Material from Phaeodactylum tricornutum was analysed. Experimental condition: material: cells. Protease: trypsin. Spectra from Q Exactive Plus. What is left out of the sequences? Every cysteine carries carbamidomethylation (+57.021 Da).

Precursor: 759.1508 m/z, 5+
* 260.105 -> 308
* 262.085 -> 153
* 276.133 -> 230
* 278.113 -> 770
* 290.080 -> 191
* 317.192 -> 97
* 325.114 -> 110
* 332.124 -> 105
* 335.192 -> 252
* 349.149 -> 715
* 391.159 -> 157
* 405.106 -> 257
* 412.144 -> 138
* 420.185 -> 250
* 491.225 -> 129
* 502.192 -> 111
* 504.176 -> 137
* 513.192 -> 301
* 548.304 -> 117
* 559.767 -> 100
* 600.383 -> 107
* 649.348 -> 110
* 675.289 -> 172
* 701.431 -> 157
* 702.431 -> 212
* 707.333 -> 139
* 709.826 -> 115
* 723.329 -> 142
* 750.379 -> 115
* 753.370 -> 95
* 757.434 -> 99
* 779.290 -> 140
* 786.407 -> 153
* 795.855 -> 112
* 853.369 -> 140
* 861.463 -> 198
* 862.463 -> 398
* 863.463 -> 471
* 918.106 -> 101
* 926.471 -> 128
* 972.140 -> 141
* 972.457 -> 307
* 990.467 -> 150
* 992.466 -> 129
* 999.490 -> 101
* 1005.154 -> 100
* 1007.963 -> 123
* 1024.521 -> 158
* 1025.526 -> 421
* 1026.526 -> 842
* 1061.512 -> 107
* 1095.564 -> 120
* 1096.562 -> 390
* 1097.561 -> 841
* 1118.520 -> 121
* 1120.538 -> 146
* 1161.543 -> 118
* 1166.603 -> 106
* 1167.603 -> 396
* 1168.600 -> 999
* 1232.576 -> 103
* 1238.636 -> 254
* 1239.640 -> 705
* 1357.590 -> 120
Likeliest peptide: VCEDFQVYCTLHPKPIVDGDWNGAGM(ox)HTNVSTK
Match confidence: confident, 99%
PTMs: oxidation on M26
Elemental formula: C164H247N45O53S3
Calculated monoisotopic mass: 3790.7178 Da
Mass error: -0.0 ppm
Matched intensity: 25%
Backbone bonds with an ion: 17 of 32
Organism: Phaeodactylum tricornutum
Ion assignments: 335.192: y3, 548.304: y5, 649.348: y6, 786.407: y7, 990.467: y9, 1061.512: y10, 1118.520: y11, 559.767: y11^2, 1232.576: y12, 709.826: y13^2, 795.855: y15^2, 853.369: y16^2, 1007.963: y19^2, 1120.538: y21^2, 972.140: y26^3, 1005.154: y27^3, 707.333: y31^5, 260.105: b2, 504.176: b4, 779.290: b6, 926.471: y9-64, 972.457: y9-18, 1357.590: b23-17^2, 391.159: int. DFQ, 405.106: int. CED
Another precursor seems to contribute: NYAAAYCTGLLAAR, 2+, precursor 757.87. Ions: 278.113: b2, 317.192: y3, 349.149: b3, 420.185: b4, 491.225: b5, 600.383: y6, 701.431: y7, 861.463: y8, 1024.521: y9, 1095.564: y10, 1166.603: y11